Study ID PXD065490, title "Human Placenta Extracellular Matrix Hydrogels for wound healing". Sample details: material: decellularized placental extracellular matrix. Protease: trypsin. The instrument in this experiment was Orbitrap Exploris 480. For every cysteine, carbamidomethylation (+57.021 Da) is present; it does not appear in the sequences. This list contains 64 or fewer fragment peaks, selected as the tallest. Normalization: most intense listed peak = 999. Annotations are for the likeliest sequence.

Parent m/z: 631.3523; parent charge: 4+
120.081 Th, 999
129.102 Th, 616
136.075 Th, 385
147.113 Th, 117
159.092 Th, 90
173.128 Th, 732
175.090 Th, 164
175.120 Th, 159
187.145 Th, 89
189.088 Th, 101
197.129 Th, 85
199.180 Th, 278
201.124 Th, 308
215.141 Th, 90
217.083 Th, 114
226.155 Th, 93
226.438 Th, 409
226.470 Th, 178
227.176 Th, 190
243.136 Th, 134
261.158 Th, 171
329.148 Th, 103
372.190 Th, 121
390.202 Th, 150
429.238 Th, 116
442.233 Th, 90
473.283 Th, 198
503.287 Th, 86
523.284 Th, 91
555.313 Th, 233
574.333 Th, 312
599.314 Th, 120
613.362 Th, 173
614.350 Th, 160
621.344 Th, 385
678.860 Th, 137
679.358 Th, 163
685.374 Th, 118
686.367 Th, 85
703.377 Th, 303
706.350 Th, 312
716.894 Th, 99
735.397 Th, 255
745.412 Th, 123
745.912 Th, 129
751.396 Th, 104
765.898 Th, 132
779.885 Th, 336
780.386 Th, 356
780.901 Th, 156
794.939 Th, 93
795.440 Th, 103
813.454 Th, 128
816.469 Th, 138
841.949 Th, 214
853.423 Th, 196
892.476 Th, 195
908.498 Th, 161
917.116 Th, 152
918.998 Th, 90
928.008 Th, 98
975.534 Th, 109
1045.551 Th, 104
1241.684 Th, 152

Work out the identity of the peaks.
429.238  y4
908.498  y8
1045.551  y9 +H
523.284  y9++
1241.684  y11 +PV
621.344  y11++
678.860  y12++ +D
735.397  y13++ +I
813.454  y15++ +GV
841.949  y16++ +G
892.476  y17++ +T
928.008  y18++ +A
227.176  b2 +LL
555.313  b5 +EAQ
918.998  y18-H2O++
975.534  y19-H2O++
199.180  a2
329.148  internal-EAQ
442.233  internal-LEAQ
679.358  y12++ isotope

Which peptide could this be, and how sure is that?
LLEAQIATGGVIDPVHSHRVPVDV [90%]

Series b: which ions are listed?
b2 and b5.

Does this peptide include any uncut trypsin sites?
No cut occurred after R19, so the count is 1.

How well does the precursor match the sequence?
The error is +5.9 ppm, given a calculated m/z of 631.3486.

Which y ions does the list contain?
y4, y8, y9, y11, y12, y13, y15, y16, y17 and y18.